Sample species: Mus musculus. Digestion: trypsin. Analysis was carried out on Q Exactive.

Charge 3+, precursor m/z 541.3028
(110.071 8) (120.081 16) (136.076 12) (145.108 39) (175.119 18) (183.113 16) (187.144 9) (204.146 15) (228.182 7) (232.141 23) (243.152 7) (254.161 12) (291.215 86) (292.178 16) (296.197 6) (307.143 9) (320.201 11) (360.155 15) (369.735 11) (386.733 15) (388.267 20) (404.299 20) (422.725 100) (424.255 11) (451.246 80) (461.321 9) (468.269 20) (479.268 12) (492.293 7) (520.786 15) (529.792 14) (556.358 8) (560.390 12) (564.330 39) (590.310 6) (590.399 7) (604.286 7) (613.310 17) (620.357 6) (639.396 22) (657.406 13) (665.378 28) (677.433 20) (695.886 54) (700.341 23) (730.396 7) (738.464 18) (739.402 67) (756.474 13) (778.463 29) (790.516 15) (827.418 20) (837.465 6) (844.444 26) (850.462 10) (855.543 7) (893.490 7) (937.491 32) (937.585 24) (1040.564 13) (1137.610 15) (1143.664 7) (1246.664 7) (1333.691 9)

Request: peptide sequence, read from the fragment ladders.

The precursor's neutral mass is 1620.887 Da, given m/z 541.3028 and charge 3+.

From the C-terminus, the y series, with water plus one proton (19.018) as its origin:
y1 291.215: +272.197 = K(+144.10)
y2 451.246: +160.031 = C(+57.02)
y3 564.330: +113.084 = L/I
y4 665.378: +101.048 = T
y5 778.463: +113.085 = L/I
y6 893.490: +115.027 = D
y7 1040.564: +147.074 = F
y8 1137.610: +97.046 = P
Intact peptide (MH+) less the final y ion: 484.28 = a gap, not read here

b series (read from the N-terminus; start 1.007, a proton):
b1 232.141: +231.134 = S with the terminal +144.10
b(n) 844.444: +612.303 = a gap, not read here

From b 232.141, y 1137.610 and the neutral mass: 253.15 = maybe P + R; order not shown

Sequence with mass gaps: (+144.10)-S[253.15]PFDLTLC(+57.02)K(+144.10). Any L could be I.

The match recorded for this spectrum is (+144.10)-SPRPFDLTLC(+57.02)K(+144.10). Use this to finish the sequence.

- PR: calculated 253.154, observed 253.15
Its calculated mass is 1620.890 Da, and the precursor gives 1620.887.

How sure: 99%
What each peak is:
  422.725 b6 2+
  291.215 y1
  451.246 y2
  695.886 y10 2+
  564.330 y3
  145.108 whole tag
  778.463 y5
  665.378 y4
  844.444 b6
  232.141 b1
  468.269 b3-NH3
  827.418 b6-NH3
  613.310 internal-PRPFD
  120.081 immonium F
  520.786 y7 2+
  204.146 a1
  360.155 internal-PFD
  1137.610 y8
  529.792 b8 2+
  1040.564 y7
  479.268 b7 2+
  254.161 internal-PR
  243.152 b3 2+
  893.490 y6